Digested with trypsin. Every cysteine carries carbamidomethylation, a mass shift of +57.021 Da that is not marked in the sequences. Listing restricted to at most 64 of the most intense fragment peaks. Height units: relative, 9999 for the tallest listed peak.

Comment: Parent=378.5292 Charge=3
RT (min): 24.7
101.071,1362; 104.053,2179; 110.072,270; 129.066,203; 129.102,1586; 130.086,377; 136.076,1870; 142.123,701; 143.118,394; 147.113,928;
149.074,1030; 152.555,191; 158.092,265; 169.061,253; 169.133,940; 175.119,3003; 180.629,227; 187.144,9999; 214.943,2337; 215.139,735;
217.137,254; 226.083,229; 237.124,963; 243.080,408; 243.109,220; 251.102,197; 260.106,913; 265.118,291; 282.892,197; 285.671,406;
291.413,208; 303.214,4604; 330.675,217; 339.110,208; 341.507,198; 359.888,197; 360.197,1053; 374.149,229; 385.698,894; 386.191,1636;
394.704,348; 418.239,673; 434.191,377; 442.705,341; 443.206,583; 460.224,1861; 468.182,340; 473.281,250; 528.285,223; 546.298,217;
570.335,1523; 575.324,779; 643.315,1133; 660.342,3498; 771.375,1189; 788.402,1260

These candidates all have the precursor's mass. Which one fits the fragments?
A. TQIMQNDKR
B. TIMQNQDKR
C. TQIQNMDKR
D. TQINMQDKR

B, peptide TIMQNQDKR.

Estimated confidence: 0.99
Interpreted peaks: {"187.144": "a2", "303.214": "y2", "660.342": "y5", "175.119": "y1", "104.053": "immonium M", "460.224": "y7^2+", "386.191": "y6-NH3^2+", "101.071": "immonium Q", "788.402": "y6", "771.375": "y6-NH3", "643.315": "y5-NH3", "260.106": "internal-MQ", "385.698": "y6-H2O^2+", "215.139": "b2", "418.239": "y3", "394.704": "y6^2+", "158.092": "y1-NH3", "374.149": "internal-MQN", "528.285": "y4-H2O", "243.109": "internal-QN", "546.298": "y4", "330.675": "y5^2+"}